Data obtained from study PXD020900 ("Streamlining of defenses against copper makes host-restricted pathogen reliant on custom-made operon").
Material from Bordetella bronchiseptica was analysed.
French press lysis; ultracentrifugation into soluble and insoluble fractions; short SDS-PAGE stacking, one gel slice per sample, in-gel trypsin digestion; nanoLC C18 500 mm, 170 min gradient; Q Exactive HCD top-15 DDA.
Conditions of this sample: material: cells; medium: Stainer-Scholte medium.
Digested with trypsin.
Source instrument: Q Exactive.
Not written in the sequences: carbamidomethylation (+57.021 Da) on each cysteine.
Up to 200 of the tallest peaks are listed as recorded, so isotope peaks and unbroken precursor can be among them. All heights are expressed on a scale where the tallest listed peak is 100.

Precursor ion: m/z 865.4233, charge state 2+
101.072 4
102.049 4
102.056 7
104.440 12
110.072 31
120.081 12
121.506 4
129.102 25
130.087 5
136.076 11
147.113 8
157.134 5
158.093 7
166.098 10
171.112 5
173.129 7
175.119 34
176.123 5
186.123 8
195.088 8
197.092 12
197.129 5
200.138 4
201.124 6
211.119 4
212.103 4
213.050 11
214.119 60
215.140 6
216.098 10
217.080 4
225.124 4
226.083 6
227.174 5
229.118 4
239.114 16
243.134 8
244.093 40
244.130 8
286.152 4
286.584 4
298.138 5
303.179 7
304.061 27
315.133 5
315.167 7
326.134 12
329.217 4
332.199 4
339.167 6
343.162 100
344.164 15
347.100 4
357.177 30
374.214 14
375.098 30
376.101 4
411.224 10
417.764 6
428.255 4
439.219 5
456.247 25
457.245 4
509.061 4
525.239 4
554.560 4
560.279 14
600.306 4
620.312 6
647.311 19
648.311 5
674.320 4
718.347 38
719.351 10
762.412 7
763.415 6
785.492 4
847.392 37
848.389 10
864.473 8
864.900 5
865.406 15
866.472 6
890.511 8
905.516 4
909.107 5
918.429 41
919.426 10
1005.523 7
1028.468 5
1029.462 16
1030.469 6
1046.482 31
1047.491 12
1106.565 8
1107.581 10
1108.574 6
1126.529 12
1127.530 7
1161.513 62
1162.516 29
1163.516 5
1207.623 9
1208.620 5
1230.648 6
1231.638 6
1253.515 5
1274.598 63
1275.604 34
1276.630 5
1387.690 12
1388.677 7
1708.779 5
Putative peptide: VNEILDQAEASGEAQR
Confidence in the match: confident, 99%
Molecular formula: C70H116N22O29; Monoisotopic mass: 1728.8279 Da; Precursor mass error: +2.4 ppm; Backbone bonds with an ion: 13 of 15; Measured neutral mass: 1728.832 Da
Peak identities: 175.119 y1 +R | 303.179 y2 +Q | 374.214 y3 +A | 560.279 y5 +GE | 647.311 y6 +S | 718.347 y7 +A | 847.392 y8 +E | 918.429 y9 +A | 1046.482 y10 +Q | 1161.513 y11 +D | 1274.598 y12 +L | 1387.690 y13 +I | 214.119 b2 +VN | 343.162 b3 +E | 456.247 b4 +I | 158.093 y1-NH3 | 286.152 y2-NH3 | 1028.468 y10-H2O | 1029.462 y10-NH3 | 197.092 b2-NH3 | 326.134 b3-NH3 | 439.219 b4-NH3 | 186.123 a2 | 315.167 a3 | 201.124 int(LD-CO) | 215.140 int(EI-CO) | 216.098 int(ASG) | 225.124 int(EI-H2O) | 226.083 int(NE-H2O) | 227.174 int(IL) | 229.118 int(LD) | 243.134 int(EI) | 244.093 int(NE) | 315.133 int(DQA) | 339.167 int(NEI-H2O) | 357.177 int(NEI) | 101.072 Q immonium | 102.056 E immonium | 176.123 y1 isotope | 344.164 b3 isotope | 648.311 y6 isotope | 719.351 y7 isotope | 848.389 y8 isotope | 919.426 y9 isotope | 1030.469 y10-NH3 isotope | 1047.491 y10 isotope | 1162.516 y11 isotope | 1163.516 y11 2nd isotope | 1275.604 y12 isotope